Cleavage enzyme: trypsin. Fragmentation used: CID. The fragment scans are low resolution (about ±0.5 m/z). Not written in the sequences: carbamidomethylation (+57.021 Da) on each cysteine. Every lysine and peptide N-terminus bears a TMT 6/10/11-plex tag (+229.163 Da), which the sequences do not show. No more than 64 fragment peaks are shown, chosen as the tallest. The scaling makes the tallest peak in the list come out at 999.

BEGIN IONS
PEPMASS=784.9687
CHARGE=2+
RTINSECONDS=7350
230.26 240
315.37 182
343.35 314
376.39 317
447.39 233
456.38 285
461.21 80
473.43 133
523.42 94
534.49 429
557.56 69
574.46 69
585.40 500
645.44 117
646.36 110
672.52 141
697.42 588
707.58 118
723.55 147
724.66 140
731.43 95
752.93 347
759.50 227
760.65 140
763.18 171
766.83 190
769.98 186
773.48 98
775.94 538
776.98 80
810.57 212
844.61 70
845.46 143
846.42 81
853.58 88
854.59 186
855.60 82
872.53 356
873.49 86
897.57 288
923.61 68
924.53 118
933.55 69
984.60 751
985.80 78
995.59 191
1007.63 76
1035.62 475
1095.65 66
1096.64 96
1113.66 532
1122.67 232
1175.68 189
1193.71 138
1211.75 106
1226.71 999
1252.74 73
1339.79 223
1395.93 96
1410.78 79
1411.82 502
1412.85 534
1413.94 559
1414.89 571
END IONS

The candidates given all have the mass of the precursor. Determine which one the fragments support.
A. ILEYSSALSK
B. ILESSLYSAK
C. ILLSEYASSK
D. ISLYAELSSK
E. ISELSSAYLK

B - ILESSLYSAK. Matches among the b and y ions: 9 for A, 19 for B, 7 for C, 5 for D and 10 for E.

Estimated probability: 99%
Explained peaks: y9 at 1226.71, y7 at 984.60, y4 at 697.42, p-H2O++ at 775.94, y8 at 1113.66, b3 at 585.40, b7 at 1035.62, y3 at 534.49, b6 at 872.53, y1 at 376.39, b1 at 343.35, y6 at 897.57, b2 at 456.38, y2 at 447.39, b8 at 1122.67, b5 at 759.50, y5 at 810.57, b9-H2O at 1175.68, b6-H2O at 854.59, a1 at 315.37, b4 at 672.52, b5 iso1 at 760.65, b9 at 1193.71, y8-NH3 at 1096.64, b6 iso1 at 873.49, b6-H2O iso1 at 855.60, a7 at 1007.63, a6 at 844.61, y8-H2O at 1095.65